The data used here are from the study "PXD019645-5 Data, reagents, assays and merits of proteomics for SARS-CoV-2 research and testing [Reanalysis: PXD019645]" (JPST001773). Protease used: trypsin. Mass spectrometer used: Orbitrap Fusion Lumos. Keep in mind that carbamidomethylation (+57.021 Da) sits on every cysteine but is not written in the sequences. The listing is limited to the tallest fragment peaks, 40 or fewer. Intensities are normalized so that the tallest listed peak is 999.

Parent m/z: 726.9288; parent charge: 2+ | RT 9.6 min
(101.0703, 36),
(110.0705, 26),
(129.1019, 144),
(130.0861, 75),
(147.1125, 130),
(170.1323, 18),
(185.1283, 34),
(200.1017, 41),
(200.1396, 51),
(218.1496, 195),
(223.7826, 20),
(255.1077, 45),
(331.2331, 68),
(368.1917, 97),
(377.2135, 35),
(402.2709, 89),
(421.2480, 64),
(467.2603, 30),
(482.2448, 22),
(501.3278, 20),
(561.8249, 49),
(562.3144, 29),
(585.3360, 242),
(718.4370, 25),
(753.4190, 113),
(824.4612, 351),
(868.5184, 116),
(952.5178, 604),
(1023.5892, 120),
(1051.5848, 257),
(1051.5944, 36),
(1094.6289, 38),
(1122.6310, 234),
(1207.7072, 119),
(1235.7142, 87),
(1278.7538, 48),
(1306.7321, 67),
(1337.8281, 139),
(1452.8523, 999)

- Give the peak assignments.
  y1 (147.1125); y2 (218.1496); y3 (331.2331); y4 (402.2709); y9 (868.5184); y13 (1337.8281); b5 (585.3360); b7 (753.4190); b7^2 (377.2135); b8 (824.4612); b9 (952.5178); b10 (1051.5848); b11 (1122.6310); b11^2 (561.8249); b12 (1235.7142); b13 (1306.7321); y1-18 (129.1019); y1-17 (130.0861); y2-18 (200.1396); b2-17 (255.1077); a10 (1023.5892); a11 (1094.6289); a12 (1207.7072); a13 (1278.7538); p (1452.8523); internal AL (185.1283); internal AQ (200.1017); internal PAAQ (368.1917); internal PAAQV (467.2603); imm Q (101.0703)

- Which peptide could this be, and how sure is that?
  DRVTIPAAQVALAK
Reliability: 0.99

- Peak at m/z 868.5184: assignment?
  m/z 868.5184 represents y9, namely the last 9 residues (PAAQVALAK), charge 1+.